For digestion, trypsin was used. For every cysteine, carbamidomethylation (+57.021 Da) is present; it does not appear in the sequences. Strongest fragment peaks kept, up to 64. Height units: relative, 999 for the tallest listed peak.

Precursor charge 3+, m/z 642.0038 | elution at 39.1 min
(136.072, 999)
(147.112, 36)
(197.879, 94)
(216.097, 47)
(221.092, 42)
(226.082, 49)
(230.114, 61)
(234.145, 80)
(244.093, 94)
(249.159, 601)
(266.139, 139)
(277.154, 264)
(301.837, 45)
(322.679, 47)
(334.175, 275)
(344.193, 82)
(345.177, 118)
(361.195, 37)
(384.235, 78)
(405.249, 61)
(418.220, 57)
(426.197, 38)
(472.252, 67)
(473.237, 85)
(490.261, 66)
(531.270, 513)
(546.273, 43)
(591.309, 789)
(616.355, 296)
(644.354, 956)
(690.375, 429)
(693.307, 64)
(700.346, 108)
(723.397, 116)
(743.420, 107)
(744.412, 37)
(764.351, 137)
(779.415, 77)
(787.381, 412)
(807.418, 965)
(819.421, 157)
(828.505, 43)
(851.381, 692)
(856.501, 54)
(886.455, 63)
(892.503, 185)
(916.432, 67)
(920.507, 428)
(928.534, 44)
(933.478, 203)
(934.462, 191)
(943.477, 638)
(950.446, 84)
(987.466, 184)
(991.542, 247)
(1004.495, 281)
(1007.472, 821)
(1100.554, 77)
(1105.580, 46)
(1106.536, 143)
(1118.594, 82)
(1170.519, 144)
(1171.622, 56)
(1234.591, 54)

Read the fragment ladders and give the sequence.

The 3+ precursor at m/z 642.0038 corresponds to a neutral mass of 1922.990 Da.

y series from the C-terminal end, starting value H2O + H+ (19.018):
y1 147.112: +128.094 = K
y2 234.145: +87.033 = S
y4 490.261: +256.116 = maybe Q + Q
y5 591.309: +101.048 = T
y6 690.375: +99.066 = V
y7 819.421: +129.046 = E
y9 1004.495: +185.074 = a mass that would fit A + N, or G + Q
Final y -> MH+: 919.50 = a stretch that the mass alone does not identify

With a proton (1.007) as the starting point, the b ladder from the N-terminus reads:
b(n) 384.235: +383.228 = a stretch that the mass alone does not identify
b(n) 531.270: +147.035 = M(+15.99)
b(n) 644.354: +113.084 = L/I
b(n) 807.418: +163.064 = Y
b(n) 920.507: +113.089 = L/I
b(n) 991.542: +71.035 = A
b(n) 1105.580: +114.038 = N

Combined: <383.228>M[Oxidation]LYLANEVT<256.116>SK. These steps give only the mass of each gap. L is written for L/I.

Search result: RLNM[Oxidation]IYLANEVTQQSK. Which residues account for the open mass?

Gap 383.228 -> RLN (383.228)
Gap 256.116 -> QQ (256.117)
Calculated mass 1922.988 Da; observed 1922.990 Da.

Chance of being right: 0.99
Peak annotations:
147.112 y1
216.097 internal-QS
226.082 internal-NE-H2O
230.114 internal-TQ
234.145 y2
244.093 internal-NE
249.159 internal-IY-CO
266.139 b4++
277.154 internal-IY
322.679 b5++
344.193 y3-H2O
345.177 y3-NH3
384.235 b3
472.252 y4-H2O
473.237 y4-NH3
490.261 y4
531.270 b4
591.309 y5
616.355 a5
644.354 b5
690.375 y6
743.420 b6-CH4SO
807.418 b6
819.421 y7
856.501 b7-CH4SO
892.503 a7
916.432 y8-NH3
920.507 b7
987.466 y9-NH3
991.542 b8
1004.495 y9
1100.554 y10-NH3
1105.580 b9